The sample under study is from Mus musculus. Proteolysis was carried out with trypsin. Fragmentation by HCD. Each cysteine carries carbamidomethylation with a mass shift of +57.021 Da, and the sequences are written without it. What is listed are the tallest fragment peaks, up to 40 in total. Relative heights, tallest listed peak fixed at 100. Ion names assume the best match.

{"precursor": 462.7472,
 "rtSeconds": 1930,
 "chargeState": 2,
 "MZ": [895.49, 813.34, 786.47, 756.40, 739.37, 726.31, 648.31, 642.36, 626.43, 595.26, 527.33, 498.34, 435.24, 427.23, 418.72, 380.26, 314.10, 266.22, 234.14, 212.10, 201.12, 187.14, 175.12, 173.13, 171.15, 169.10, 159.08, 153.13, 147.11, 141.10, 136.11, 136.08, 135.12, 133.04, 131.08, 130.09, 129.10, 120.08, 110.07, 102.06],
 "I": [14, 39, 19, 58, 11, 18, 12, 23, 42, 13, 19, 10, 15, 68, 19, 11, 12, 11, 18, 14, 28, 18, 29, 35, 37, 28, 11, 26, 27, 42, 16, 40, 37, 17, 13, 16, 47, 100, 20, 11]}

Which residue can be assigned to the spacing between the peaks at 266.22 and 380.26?
The gap comes to 114.04. The residue that fits is asparagine (N), residue mass 114.04.

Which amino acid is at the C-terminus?
Lysine, i.e. K.

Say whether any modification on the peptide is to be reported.
Yes, this peptide carries a heavy SILAC label on K8.

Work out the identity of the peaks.
  153.13 y1 +K(+6)
  266.22 y2 +L
  380.26 y3 +N
  527.33 y4 +F
  642.36 y5 +D
  756.40 y6 +N
  427.23 y7^2 +P
  169.10 b2 +AP
  135.12 y1-H2O
  136.11 y1-NH3
  739.37 y6-NH3
  418.72 y7-NH3^2
  141.10 a2
  212.10 int(PN)
  120.08 F immonium

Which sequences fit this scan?
* APNDFNLK(+6) [0.99]

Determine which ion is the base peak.
m/z 120.08 is labelled F immonium, which refers to the immonium ion of phenylalanine.